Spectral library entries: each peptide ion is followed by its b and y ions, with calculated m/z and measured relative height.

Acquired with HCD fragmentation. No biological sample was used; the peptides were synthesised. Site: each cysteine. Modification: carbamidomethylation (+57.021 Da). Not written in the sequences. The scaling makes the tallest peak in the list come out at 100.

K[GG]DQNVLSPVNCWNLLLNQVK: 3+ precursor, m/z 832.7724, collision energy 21
1) {799.430, 100.0} y13++
2) {899.458, 95.0} b7+
3) {842.946, 61.0} y14++
4) {812.426, 58.0} b6+
5) {714.451, 48.0} y6+
6) {941.578, 44.0} y8+
7) {601.367, 41.0} y5+
8) {891.933, 38.0} b14++
9) {488.283, 35.0} y4+
10) {701.369, 28.0} y11++
11) {699.342, 25.0} b5+
12) {1095.579, 25.0} b9+
13) {1127.657, 25.0} y9+
14) {685.330, 23.0} b11++
15) {1401.731, 20.0} y11+
16) {147.113, 18.0} y1+
17) {835.391, 18.0} b13++
18) {948.475, 16.0} b15++
19) {778.370, 15.0} b12++
20) {1005.017, 14.0} b16++
21) {644.348, 12.0} y10++
22) {374.240, 10.0} y3+
23) {1287.688, 10.0} y10+
24) {246.181, 9.0} y2+
25) {1126.068, 9.0} b18++
26) {1175.602, 9.0} b19++
27) {1209.622, 9.0} b10+
28) {450.233, 7.0} b7++
29) {498.759, 7.0} b8++
30) {1369.653, 7.0} b11+
31) {605.315, 6.0} b10++
32) {406.717, 5.0} b6++
33) {548.293, 5.0} b9++
34) {564.332, 5.0} y9++

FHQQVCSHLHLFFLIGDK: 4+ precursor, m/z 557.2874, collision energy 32
1) {637.796, 100.0} b10++
2) {432.245, 84.0} y4+
3) {285.135, 81.0} b2+
4) {319.161, 81.0} y3+
5) {692.398, 78.0} y6+
6) {694.338, 64.0} b11++
7) {545.329, 62.0} y5+
8) {767.872, 42.0} b12++
9) {839.466, 30.0} y7+
10) {147.113, 28.0} y1+
11) {841.406, 27.0} b13++
12) {541.252, 25.0} b4+
13) {793.911, 21.0} y13++
14) {413.193, 18.0} b3+
15) {262.140, 17.0} y2+
16) {569.267, 13.0} b9++
17) {640.320, 13.0} b5+
18) {512.251, 12.0} b12+++
19) {713.896, 11.0} y12++
20) {512.725, 10.0} b8++
21) {843.445, 9.0} y14++
22) {1137.526, 9.0} b9+
23) {425.533, 8.0} b10+++
24) {463.228, 8.0} b11+++
25) {897.948, 8.0} b14++
26) {1089.609, 8.0} y9+
27) {952.550, 7.0} y8+
28) {670.380, 6.0} y11++
29) {694.012, 6.0} b17+++
30) {636.663, 5.0} b15+++
31) {216.626, 4.0} y4++
32) {271.130, 4.0} b4++
33) {273.168, 4.0} y5++
34) {561.273, 4.0} b13+++
35) {601.850, 4.0} y10++
36) {1024.442, 4.0} b8+
37) {346.703, 2.0} y6++
38) {693.691, 2.0} y17+++
39) {800.351, 2.0} b6+
40) {1202.693, 2.0} y10+
41) {529.610, 1.0} y13+++
42) {598.968, 1.0} b14+++

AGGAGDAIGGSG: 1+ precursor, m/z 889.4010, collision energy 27
1) {500.210, 100.0} b7+
2) {613.294, 95.0} b8+
3) {429.173, 33.0} b6+
4) {670.315, 19.0} b9+
5) {390.198, 18.0} y5+
6) {461.235, 17.0} y6+
7) {814.369, 15.0} b11+
8) {727.337, 13.0} b10+
9) {761.342, 11.0} y10+
10) {633.284, 10.0} y8+
11) {257.124, 7.0} b4+
12) {314.146, 6.0} b5+
13) {277.114, 5.0} y4+
14) {576.262, 4.0} y7+
15) {186.087, 3.0} b3+
16) {704.321, 3.0} y9+
17) {220.093, 2.0} y3+
18) {818.364, 2.0} y11+

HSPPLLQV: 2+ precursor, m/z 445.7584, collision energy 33
1) {532.288, 100.0} b5+
2) {645.372, 24.0} b6+
3) {225.098, 20.0} b2+
4) {118.086, 18.0} y1+
5) {246.145, 10.0} y2+
6) {419.204, 9.0} b4+
7) {210.106, 8.0} b4++
8) {322.151, 7.0} b3+
9) {773.430, 3.0} b7+

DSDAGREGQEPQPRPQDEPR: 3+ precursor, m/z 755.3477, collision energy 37
1) {272.172, 100.0} y2+
2) {932.414, 50.0} b17++
3) {610.313, 39.0} y10++
4) {996.936, 32.0} b18++
5) {1045.418, 23.0} b10+
6) {401.214, 20.0} y3+
7) {874.901, 14.0} b16++
8) {175.119, 13.0} y1+
9) {741.353, 13.0} y6+
10) {767.374, 7.0} y13++
11) {831.895, 6.0} y14++
12) {1270.529, 6.0} b12+
13) {762.345, 5.0} b14++
14) {916.375, 5.0} b9+
15) {318.093, 4.0} b3+
16) {497.757, 3.0} y8++
17) {602.253, 3.0} b6+
18) {203.066, 2.0} b2+
19) {446.152, 2.0} b5+
20) {738.863, 2.0} y12++

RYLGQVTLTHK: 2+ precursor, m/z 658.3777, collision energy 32
1) {1032.584, 100.0} b9+
2) {284.172, 69.0} y2+
3) {931.536, 43.0} b8+
4) {385.219, 33.0} y3+
5) {585.325, 28.0} b10++
6) {147.113, 24.0} y1+
7) {818.452, 23.0} b7+
8) {717.404, 21.0} b6+
9) {1169.643, 19.0} b10+
10) {618.336, 16.0} b5+
11) {516.795, 13.0} b9++
12) {409.730, 12.0} b7++
13) {599.351, 9.0} y5+
14) {498.303, 7.0} y4+
15) {1159.647, 4.0} y10+
16) {433.256, 3.0} b3+
17) {490.277, 3.0} b4+
18) {883.500, 3.0} y8+
19) {996.584, 3.0} y9+
20) {320.172, 2.0} b2+
21) {698.420, 2.0} y6+
22) {466.272, 1.0} b8++

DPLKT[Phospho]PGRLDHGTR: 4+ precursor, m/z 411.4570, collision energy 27
1) {336.849, 100.0} y9+++
2) {504.770, 51.0} y9++
3) {477.580, 31.0} y12+++
4) {333.188, 27.0} y3+
5) {470.247, 17.0} y4+
6) {439.886, 16.0} y11+++
7) {509.931, 13.0} y13+++
8) {456.244, 11.0} y8++
9) {213.087, 9.0} b2+
10) {454.266, 8.0} b4+
11) {175.119, 6.0} y1+
12) {235.627, 6.0} y4++
13) {326.171, 6.0} b3+
14) {529.773, 5.0} b9++
15) {276.167, 3.0} y2+
16) {587.287, 3.0} b10++
17) {635.280, 3.0} b5+
18) {353.518, 2.0} b9+++

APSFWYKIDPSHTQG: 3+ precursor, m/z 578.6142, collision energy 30
1) {626.289, 100.0} y6+
2) {783.373, 76.2} y13++
3) {169.097, 41.7} b2+
4) {741.316, 34.5} y7+
5) {666.323, 33.3} y11++
6) {739.857, 32.2} y12++
7) {854.400, 28.6} y8+
8) {573.283, 17.9} y10++
9) {305.146, 15.5} y3+
10) {831.899, 15.5} y14++
11) {256.129, 13.1} b3+
12) {491.751, 13.1} y9++
13) {1145.559, 13.1} y10+
14) {204.098, 11.9} y2+
15) {982.495, 11.9} y9+
16) {442.204, 9.5} y4+
17) {554.777, 7.1} b9++
18) {313.648, 6.0} y6++
19) {529.237, 6.0} y5+